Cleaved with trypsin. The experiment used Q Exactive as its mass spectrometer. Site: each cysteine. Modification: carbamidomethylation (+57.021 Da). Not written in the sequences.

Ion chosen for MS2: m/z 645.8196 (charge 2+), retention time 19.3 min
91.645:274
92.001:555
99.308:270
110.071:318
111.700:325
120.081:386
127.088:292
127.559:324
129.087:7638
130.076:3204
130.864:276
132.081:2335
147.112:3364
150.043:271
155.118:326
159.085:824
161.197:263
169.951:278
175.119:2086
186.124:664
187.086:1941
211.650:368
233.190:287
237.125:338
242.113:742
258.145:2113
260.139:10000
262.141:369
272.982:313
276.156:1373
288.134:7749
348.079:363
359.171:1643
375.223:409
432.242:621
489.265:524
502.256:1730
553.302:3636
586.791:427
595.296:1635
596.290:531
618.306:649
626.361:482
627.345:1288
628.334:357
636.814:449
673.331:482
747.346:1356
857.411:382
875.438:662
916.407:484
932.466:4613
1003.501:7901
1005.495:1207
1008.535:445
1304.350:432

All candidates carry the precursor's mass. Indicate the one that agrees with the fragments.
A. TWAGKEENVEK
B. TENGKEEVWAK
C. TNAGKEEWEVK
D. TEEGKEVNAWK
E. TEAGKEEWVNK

TWAGKEENVEK, listed as A. b and y ions with a match: 15 for A, 2 for B, 4 for C, 2 for D and 3 for E.

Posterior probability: 0.99
Assigned peaks: [(147.112, "y1"), (186.124, "int GK"), (258.145, "y2-H2O"), (260.139, "a2"), (276.156, "y2"), (288.134, "b2"), (359.171, "b3"), (375.223, "y3"), (489.265, "y4"), (502.256, "y9²⁺"), (595.296, "y10²⁺"), (618.306, "y5"), (636.814, "p-H2O²⁺"), (673.331, "b6"), (747.346, "y6"), (875.438, "y7"), (916.407, "b8"), (932.466, "y8"), (1003.501, "y9")]